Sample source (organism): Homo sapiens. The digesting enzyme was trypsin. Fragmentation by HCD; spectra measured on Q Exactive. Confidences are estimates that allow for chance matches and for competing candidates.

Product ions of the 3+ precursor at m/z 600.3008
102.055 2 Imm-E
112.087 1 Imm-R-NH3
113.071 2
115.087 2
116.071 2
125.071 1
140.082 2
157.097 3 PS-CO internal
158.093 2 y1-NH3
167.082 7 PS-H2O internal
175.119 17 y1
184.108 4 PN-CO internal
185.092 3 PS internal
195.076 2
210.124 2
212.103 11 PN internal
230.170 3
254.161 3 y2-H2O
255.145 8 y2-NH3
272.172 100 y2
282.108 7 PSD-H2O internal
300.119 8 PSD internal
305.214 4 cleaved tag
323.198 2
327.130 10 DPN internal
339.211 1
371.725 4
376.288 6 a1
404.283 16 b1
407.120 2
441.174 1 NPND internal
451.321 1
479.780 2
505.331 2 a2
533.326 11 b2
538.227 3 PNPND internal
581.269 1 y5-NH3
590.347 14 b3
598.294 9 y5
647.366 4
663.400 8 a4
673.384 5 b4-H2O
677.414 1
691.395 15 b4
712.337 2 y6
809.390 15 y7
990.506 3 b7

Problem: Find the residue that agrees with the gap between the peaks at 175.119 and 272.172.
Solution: Observed 97.053, residue mass 97.053, matched to proline (P).

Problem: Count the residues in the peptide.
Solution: 14 residues in total.

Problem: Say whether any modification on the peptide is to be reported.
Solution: Yes - a TMTpro tag on the N-terminus.

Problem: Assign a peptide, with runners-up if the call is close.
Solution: (tmtpro)-VEGTPSDPNPNDPR, 0.99

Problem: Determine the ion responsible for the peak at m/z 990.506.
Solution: The ion at m/z 990.506 is b7, corresponding to the first 7 residues (VEGTPSD), charge 1+.

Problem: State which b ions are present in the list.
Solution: b1, b2, b3, b4 and b7.